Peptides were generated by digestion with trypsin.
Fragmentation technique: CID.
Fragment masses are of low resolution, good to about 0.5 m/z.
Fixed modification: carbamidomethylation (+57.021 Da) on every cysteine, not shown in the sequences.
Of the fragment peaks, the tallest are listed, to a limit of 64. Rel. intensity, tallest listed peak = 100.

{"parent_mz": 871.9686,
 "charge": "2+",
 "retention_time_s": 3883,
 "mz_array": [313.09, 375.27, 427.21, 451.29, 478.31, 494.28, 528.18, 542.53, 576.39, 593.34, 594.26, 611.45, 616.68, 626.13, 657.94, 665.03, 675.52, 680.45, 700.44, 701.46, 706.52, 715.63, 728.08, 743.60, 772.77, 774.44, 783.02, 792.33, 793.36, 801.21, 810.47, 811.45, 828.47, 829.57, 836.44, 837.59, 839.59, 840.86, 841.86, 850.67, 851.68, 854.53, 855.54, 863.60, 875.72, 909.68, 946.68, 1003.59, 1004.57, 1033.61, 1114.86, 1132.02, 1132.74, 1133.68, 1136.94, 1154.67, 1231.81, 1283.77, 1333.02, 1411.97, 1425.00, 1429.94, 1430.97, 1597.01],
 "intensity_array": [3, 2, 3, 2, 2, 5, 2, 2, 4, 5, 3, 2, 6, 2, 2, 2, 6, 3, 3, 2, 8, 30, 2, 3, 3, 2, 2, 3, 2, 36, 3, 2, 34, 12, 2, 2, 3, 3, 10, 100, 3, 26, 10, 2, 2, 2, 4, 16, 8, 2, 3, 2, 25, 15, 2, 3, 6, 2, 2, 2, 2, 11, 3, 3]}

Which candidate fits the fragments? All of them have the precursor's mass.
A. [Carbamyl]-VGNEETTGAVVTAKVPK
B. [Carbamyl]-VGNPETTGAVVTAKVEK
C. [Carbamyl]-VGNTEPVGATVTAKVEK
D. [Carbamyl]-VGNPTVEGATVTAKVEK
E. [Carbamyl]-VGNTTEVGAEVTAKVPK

Candidate D, [Carbamyl]-VGNPTVEGATVTAKVEK. Matched b and y ion counts: 9 for A, 9 for B, 12 for C, 16 for D and 8 for E.

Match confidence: very likely, 85%
Ions assigned:
mz,ion
375.27,y3
494.28,b5-18
593.34,b6-18
594.26,b6-18+i
611.45,b6
616.68,y12(2+)
675.52,y6
706.52,y14-18(2+)
715.63,y14(2+)
772.77,y15(2+)
774.44,y7
801.21,y16(2+)
875.72,y8
946.68,y9
1003.59,y10
1004.57,y10+i
1114.86,y11-18
1132.74,y11
1133.68,y11+i
1231.81,y12
1411.97,y14-18
1429.94,y14
1430.97,y14+i
1597.01,b16